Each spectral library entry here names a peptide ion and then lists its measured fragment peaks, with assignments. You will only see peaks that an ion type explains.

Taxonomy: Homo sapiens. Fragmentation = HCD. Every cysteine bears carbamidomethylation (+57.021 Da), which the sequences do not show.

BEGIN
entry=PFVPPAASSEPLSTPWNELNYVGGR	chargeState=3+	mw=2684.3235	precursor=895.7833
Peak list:
[102.056,7] "Imm-E"
[120.081,13] "Imm-F"
[136.076,12] "Imm-Y"
[169.097,10] "internal-PA"
[197.129,11] "internal-VP"
[217.134,12] "a2"
[232.140,8] "y2"
[245.129,48] "b2"
[284.140,14] "internal-PW"
[289.162,57] "y3"
[337.188,11] "internal-PPAA"
[344.198,58] "b3"
[388.231,29] "y4"
[398.183,10] "internal-PWN"
[652.823,84] "y11++"
[665.336,14] "y6"
[680.379,13] "b7"
[703.350,14] "y12++"
[778.419,33] "y7"
[843.411,44] "y15-NH3++"
[851.930,10] "y15++"
[965.470,11] "b10-H2O"
[983.486,70] "b10"
[1003.496,8] "y18++"
[1021.504,37] "y9"
[1193.619,12] "b12"
[1207.597,10] "y10"
[1304.636,100] "y11"
[1381.694,29] "b14"
END
Assignment confidence: 99%